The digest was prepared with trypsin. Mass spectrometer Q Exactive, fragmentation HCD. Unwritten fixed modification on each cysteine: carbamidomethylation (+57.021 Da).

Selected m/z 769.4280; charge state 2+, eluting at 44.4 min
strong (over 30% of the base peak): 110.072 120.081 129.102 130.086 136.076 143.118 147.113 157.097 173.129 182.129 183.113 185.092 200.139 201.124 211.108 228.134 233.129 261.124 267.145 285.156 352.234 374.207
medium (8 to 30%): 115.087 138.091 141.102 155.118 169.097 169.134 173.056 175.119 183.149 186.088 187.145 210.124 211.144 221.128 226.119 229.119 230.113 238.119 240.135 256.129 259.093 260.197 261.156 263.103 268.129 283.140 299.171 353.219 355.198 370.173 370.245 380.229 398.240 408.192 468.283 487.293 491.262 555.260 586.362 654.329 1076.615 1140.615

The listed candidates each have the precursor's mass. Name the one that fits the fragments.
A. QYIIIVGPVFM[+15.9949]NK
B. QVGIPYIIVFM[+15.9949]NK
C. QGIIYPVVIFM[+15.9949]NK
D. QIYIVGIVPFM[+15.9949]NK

Answer: B (QVGIPYIIVFM[+15.9949]NK). Number of matched b and y ions: 5 for A, 9 for B, 6 for C and 4 for D.

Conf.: very high
Matched peaks:
ion	m/z
y1	147.113
y2	261.156
y3	408.192
y4	555.260
y5	654.329
y9	1140.615
b2	228.134
b3	285.156
b4	398.240
y1-H2O	129.102
y1-NH3	130.086
y4-CH4SO	491.262
y9-CH4SO	1076.615
b2-H2O	210.124
b2-NH3	211.108
b3-H2O	267.145
b3-NH3	268.129
b4-H2O	380.229
a2	200.139
a4	370.245
int(VG)	157.097
int(IP-CO)	183.149
int(IP)	211.144
int(PY-CO)	233.129
int(PY)	261.124
int(IPY)	374.207
int(IPYI)	487.293
int(PYIIV)	586.362
imm. F	120.081
imm. Y	136.076